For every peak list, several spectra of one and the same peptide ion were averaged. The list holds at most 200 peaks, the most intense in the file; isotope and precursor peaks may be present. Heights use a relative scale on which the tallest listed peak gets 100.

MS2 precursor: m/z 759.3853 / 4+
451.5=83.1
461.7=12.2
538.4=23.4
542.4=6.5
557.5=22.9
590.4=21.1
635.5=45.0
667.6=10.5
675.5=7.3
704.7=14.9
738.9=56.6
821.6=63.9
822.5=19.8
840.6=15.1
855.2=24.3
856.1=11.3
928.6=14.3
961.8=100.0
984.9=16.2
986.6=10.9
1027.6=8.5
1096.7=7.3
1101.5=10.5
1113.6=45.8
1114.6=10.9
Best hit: (itraq8)-WVDFFNPDSQSVEWATPWSK(itraq8)
Certainty: 0.90
Modified residues: an iTRAQ 8-plex tag on the N-terminus and an iTRAQ 8-plex tag on K20
Share of listed intensity explained: 70%
Bonds covered: 8 of 19
Order not fixed by the main ion series: W1-V2, D3-N6, P7-S11, V12-E13, W14-A15, P17-W18
Fragment assignments:
451.5  y_1
461.7  y_5^2
538.4  y_2
557.5  b_6^2
590.4  b_2
704.7  y_9^2
821.6  y_4
822.5  y_4+i
855.2  b_12-H2O^2
928.6  b_13^2
961.8  y_14^2
1096.7  b_6-NH3
1113.6  b_6
1114.6  b_6+i

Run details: The sample analysed here came from Arabidopsis thaliana. Fragmentation by CID. MS2 resolution: low (0.5 m/z tolerance).